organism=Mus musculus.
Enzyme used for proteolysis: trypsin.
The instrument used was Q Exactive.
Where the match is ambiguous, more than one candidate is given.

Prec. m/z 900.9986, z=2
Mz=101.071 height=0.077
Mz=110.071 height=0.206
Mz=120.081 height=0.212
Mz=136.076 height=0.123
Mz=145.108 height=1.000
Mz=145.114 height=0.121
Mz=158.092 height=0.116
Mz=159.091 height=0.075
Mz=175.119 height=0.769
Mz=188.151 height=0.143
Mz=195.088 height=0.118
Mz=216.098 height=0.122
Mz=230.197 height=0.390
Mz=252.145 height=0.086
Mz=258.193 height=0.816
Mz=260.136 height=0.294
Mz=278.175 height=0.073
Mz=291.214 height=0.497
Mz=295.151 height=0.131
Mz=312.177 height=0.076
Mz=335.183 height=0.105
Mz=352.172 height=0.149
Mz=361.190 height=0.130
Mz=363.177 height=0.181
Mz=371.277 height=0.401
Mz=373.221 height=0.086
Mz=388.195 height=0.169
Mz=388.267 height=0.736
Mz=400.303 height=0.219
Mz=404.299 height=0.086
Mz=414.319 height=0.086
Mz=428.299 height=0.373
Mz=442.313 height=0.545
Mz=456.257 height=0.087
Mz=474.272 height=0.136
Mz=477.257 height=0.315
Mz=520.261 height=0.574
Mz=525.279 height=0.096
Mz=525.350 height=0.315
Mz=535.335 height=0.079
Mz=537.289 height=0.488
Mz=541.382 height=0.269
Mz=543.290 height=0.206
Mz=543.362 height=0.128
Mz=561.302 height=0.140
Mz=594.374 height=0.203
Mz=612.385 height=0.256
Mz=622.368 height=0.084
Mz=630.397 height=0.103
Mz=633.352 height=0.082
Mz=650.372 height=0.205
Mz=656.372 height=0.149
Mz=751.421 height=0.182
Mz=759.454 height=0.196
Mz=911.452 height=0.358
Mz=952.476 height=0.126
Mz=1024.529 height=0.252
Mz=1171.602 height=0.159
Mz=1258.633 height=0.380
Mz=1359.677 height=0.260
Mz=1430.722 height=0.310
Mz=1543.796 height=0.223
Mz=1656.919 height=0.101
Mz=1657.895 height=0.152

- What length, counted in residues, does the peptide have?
  15 amino acid residues.

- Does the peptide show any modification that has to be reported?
  Yes. Modification(s): an iTRAQ 4-plex tag on the N-terminus and carbamidomethylation on C8.

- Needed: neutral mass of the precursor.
  In daltons, 1799.983, from (m/z − 1.00728) × 2.

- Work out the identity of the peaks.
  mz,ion
175.119,y_1
312.177,y_2
537.289,y_5
650.372,y_6
751.421,y_7
911.452,y_8
1024.529,y_9
1171.602,y_10
1258.633,y_11
1359.677,y_12
1430.722,y_13
1543.796,y_14
258.193,b_1
371.277,b_2
442.313,b_3
543.362,b_4
630.397,b_5
158.092,y_1-NH3
295.151,y_2-NH3
352.172,y_3-NH3
520.261,y_5-NH3
633.352,y_6-NH3
525.350,b_4-H2O
612.385,b_5-H2O
759.454,b_6-H2O
230.197,a_1
414.319,a_3
195.088,int GH
363.177,int PAGH
110.071,Imm-H
120.081,Imm-F
145.108,whole tag

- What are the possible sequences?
  * (itraq4)-ILATSFIC(cam)TLPAGHR, confident